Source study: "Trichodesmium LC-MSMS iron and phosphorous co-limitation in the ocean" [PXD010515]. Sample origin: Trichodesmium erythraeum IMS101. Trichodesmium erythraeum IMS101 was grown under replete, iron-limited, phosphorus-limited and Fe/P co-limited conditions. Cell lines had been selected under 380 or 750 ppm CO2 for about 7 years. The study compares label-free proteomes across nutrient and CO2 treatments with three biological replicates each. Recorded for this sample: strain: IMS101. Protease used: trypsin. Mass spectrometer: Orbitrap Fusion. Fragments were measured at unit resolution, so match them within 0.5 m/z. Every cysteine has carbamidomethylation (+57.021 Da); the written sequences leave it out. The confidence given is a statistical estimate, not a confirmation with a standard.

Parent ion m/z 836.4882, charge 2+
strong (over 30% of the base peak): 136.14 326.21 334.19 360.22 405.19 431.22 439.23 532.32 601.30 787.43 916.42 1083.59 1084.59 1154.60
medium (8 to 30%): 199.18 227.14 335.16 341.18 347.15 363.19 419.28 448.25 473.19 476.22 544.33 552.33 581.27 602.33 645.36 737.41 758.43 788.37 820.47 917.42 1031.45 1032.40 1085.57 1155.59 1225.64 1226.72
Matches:
1) IGYLAAPVELINATVK (almost certain)
Mods: none
Monoisotopic mass: 1670.9607 Da
Backbone bonds with an ion: 8 of 15
From protein: Aminotransferase (Tery_0293, Q119Q1)
Neutral mass: 1670.962 Da
Residues the ladder does not order: I1-Y3, P7-E9, N12-A13, T14-K16
Labelled peaks: Y immonium = 136.14, b3 = 334.19, y3 = 347.15, a4 = 419.28, y5 = 532.32, y6 = 645.36, y7 = 758.43, y10 = 1083.59, y10 iso1 = 1084.59, y11 = 1154.60, y11 iso1 = 1155.59, y12 = 1225.64, y12 iso1 = 1226.72